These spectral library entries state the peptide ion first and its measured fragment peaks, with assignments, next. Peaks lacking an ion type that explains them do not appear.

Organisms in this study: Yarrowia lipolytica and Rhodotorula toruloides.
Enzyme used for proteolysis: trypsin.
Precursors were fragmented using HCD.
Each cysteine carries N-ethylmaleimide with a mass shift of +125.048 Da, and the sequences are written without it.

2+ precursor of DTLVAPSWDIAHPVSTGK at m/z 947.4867
129.102,8 [y1-18];
217.081,7 [b2];
312.157,51 [b3-18];
330.167,37 [b3];
429.235,18 [b4];
500.274,14 [b5];
588.338,24 [y6];
697.860,39 [y13(2+)];
725.387,11 [y7];
733.384,20 [y14(2+)];
782.903,9 [y15(2+)];
796.441,10 [y8];
1024.537,7 [y10];
1297.663,11 [y12];
1306.648,9 [b12];
1376.694,10 [y13-18];
1394.713,100 [y13];
1465.740,33 [y14]
Conf.: near certain

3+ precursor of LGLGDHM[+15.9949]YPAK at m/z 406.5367
110.070,16 [imm(H)];
129.101,32 [y1-18];
130.085,24 [y1-17];
143.117,65 [a2];
147.112,45 [y1];
171.112,30 [b2];
218.148,14 [y2];
310.113,6 [internal GDH];
315.202,41 [y3];
343.159,6 [internal GLGD];
349.684,16 [y6-64(2+)];
381.680,23 [y6(2+)];
435.707,27 [y8-64(2+)];
439.196,9 [y7(2+)];
457.149,7 [internal GDHM[+15.9949]];
458.701,6 [y8-18(2+)];
467.707,55 [y8(2+)];
478.262,15 [y4];
492.250,19 [y9-64(2+)];
520.760,66 [y10-64(2+)];
524.250,24 [y9(2+)];
543.753,7 [y10-18(2+)];
552.760,100 [y10(2+)];
561.301,7 [y5-64];
625.300,15 [y5];
762.350,17 [y6];
870.410,21 [y8-64];
877.378,5 [y7];
916.398,5 [y8-18];
934.408,26 [y8]
Conf.: near certain

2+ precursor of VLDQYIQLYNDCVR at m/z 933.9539
175.119,5 [y1];
185.164,18 [a2];
213.158,19 [b2];
242.149,3 [internal IQ];
244.092,15 [internal DQ];
328.185,10 [b3];
357.177,14 [internal LDQ];
405.213,7 [internal QYI];
407.156,15 [internal DQY];
456.247,11 [b4];
502.240,15 [y3];
506.225,5 [internal LYND];
520.239,18 [internal LDQY];
591.309,8 [a5];
601.299,6 [b5-18];
602.275,7 [b5-17];
617.267,10 [y4];
619.307,20 [b5];
731.315,29 [y5];
732.388,10 [b6];
761.366,8 [y11-18(2+)];
860.450,8 [b7];
894.376,64 [y6];
973.531,6 [b8];
1007.461,50 [y7];
1117.506,9 [y8-18];
1118.490,23 [y8-17];
1135.519,100 [y8];
1231.562,5 [y9-17];
1248.604,85 [y9];
1411.669,45 [y10];
1522.714,5 [y11-17];
1539.725,4 [y11];
1654.745,18 [y12]
Conf.: near certain